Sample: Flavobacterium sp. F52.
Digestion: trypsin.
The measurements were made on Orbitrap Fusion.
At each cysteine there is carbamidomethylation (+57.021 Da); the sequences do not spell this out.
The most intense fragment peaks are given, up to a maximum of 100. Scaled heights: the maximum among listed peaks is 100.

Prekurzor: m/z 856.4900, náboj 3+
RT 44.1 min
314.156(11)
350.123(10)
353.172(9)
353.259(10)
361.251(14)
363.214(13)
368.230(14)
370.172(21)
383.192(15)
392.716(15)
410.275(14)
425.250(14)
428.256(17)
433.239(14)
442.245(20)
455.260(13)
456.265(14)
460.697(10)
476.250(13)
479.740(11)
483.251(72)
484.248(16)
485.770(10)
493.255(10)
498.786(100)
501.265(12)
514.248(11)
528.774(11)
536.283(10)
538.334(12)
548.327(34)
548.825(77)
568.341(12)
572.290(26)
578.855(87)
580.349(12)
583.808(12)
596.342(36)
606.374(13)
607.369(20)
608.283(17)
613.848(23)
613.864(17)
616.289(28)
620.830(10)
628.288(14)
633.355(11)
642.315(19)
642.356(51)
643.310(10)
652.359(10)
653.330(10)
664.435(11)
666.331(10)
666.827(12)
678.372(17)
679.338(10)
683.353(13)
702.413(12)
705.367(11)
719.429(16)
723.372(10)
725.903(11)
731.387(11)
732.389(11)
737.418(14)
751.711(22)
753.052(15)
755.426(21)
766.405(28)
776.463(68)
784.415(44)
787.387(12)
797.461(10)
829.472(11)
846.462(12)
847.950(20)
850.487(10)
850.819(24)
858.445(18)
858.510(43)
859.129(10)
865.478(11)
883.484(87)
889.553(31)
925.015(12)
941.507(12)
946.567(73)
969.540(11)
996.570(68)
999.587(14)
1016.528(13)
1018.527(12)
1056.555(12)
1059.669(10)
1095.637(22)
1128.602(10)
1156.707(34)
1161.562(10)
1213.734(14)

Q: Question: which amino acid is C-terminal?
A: Lysine, i.e. K.

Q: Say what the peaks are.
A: 392.716 b8++, 433.239 b9-H2O++, 442.245 b9++, 476.250 y4-NH3, 498.786 b10++, 514.248 PTDTV internal, 548.327 b11++, 568.341 b6, 578.855 y11++, 607.369 y12++, 613.848 b12++, 633.355 b13-H2O++, 642.356 b13++, 702.413 y6-NH3, 766.405 b8-H2O, 776.463 y7, 784.415 b8, 850.487 parent-H2O+++, 850.819 parent-NH3+++, 865.478 b9-H2O, 883.484 b9, 889.553 y8, 925.015 b20++, 946.567 y9, 996.570 b10, 1059.669 y10, 1095.637 b11, 1156.707 y11, 1213.734 y12

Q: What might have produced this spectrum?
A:
  AAVKPTDTVLVMGAGPIGIGLIQFAK, 0.99

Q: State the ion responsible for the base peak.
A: The annotation at m/z 498.786 is b10++, which stands for the first 10 residues (AAVKPTDTVL), charge 2+.

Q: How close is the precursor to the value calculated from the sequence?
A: The m/z calculates to 856.4925, so the error is -2.9 ppm.

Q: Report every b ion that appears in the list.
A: b6, b8, b9, b10, b11, b12, b13 and b20.